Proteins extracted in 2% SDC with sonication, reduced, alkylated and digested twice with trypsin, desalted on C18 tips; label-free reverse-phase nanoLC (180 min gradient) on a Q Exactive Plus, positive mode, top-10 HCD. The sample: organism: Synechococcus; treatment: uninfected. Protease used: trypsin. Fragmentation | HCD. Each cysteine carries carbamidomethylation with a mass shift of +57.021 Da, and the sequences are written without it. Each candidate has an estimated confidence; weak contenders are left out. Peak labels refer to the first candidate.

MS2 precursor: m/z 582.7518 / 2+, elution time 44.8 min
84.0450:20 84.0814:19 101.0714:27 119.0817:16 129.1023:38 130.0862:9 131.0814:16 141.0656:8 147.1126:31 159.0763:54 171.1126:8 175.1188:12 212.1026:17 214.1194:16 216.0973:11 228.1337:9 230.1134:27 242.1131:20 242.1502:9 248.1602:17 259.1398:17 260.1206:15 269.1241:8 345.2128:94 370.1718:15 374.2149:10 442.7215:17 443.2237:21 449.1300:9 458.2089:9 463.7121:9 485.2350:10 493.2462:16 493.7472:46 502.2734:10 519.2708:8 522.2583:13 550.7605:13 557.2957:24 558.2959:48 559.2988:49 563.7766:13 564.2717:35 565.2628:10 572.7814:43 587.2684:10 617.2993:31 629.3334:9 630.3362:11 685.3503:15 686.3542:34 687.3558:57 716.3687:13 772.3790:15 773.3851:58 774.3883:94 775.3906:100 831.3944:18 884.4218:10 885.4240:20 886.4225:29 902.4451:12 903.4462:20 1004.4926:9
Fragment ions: 175.1188 y1 +R | 374.2149 y3 +AQ | 502.2734 y4 +Q | 617.2993 y5 +D | 716.3687 y6 +V | 831.3944 y7 +D | 449.1300 b4 | 159.0763 a2 | 84.0450 imm. Q-17 | 101.0714 imm. Q
Best match: ADM[+15.9949]DVDQAQR (90%)
PTMs: oxidation on M3
Elemental formula: C44H73N15O20S
Monoisotopic mass: 1163.4877 Da
Mass error: +1.2 ppm
Backbone bonds with an ion: 6 of 9
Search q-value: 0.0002
Neutral mass: 1163.489 Da
Order not fixed by the main ion series: A1-M3, A8-Q9